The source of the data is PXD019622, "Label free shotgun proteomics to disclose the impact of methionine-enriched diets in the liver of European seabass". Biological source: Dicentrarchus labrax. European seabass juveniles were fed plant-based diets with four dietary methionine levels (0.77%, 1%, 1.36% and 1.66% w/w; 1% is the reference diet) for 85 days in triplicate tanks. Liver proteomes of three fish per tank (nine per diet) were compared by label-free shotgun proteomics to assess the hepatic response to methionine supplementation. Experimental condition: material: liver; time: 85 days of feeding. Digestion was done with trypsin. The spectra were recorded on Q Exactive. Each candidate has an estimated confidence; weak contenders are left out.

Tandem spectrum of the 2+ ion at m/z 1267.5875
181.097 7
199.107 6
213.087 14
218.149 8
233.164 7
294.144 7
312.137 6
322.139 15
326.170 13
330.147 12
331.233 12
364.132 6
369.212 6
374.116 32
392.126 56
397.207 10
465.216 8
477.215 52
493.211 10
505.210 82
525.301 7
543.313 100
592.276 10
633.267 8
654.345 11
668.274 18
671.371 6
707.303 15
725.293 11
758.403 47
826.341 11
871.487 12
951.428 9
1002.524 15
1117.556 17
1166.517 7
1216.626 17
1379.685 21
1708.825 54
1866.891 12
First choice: C[+39.9949]TFIYGTPTMYVDMISQPDLAK
Confidence in the match: fair, 70%
Also possible: none of these [speculative, 30%]
Measured neutral mass: 2533.160 Da
Identified fragments: 218.15 = y(2)+; 331.23 = y(3)+; 543.31 = y(5)+; 671.37 = y(6)+; 758.40 = y(7)+; 871.49 = y(8)+; 1002.52 = y(9)+; 1117.56 = y(10)+; 1216.63 = y(11)+; 1379.69 = y(12)+; 1708.83 = y(15)+; 1866.89 = y(17)+; 392.13 = b(3)+; 505.21 = b(4)+; 668.27 = b(5)+; 725.29 = b(6)+; 826.34 = b(7)+; 525.30 = y(5)-H2O+; 654.35 = y(6)-NH3+; 374.12 = b(3)-H2O+; 364.13 = a(3)+; 477.22 = a(4)+; 181.10 = int TP-H2O; 199.11 = int TP; 213.09 = int PD; 312.14 = int PTM-H2O; 322.14 = int YGT; 326.17 = int PDL; 330.15 = int PTM; 397.21 = int PDLA; 493.21 = int PTMY; 592.28 = int PTMYV; 707.30 = int PTMYVD